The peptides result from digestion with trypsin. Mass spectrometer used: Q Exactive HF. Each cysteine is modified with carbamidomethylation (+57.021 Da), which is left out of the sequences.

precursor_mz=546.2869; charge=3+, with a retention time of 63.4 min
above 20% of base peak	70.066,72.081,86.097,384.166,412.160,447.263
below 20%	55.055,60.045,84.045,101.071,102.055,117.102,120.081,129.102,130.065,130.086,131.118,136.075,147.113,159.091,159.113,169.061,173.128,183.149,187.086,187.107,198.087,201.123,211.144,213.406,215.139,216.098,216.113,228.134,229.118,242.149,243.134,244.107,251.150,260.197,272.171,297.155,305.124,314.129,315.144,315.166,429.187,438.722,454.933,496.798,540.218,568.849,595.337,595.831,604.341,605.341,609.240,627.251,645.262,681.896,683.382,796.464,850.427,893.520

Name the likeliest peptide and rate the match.
EGGWQSVPIGQTHLK
How sure: 0.99

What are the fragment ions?
y1 at 147.113, y2 at 260.197, y6 at 683.382, y7 at 796.464, y8 at 893.520, y8++ at 447.263, y9++ at 496.798, y11++ at 604.341, b6 at 645.262, y1-H2O at 129.102, y1-NH3 at 130.086, y11-H2O++ at 595.337, y11-NH3++ at 595.831, b2-H2O at 169.061, b4-H2O at 412.160, b5-H2O at 540.218, b6-H2O at 627.251, a1 at 102.055, a3 at 216.098, internal SV-CO at 159.113, internal PI-CO at 183.149, internal SV at 187.107, internal PI at 211.144, internal GW-CO at 216.113, internal GW at 244.107, internal HL at 251.150, internal QSV-H2O at 297.155, internal WQ at 315.144, internal QSV at 315.166, internal GGWQ at 429.187, imm. S at 60.045, imm. P at 70.066, imm. V at 72.081, imm. E-H2O at 84.045, imm. L/I at 86.097, imm. Q at 101.071, imm. W at 159.091

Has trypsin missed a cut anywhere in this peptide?
No missed cleavages.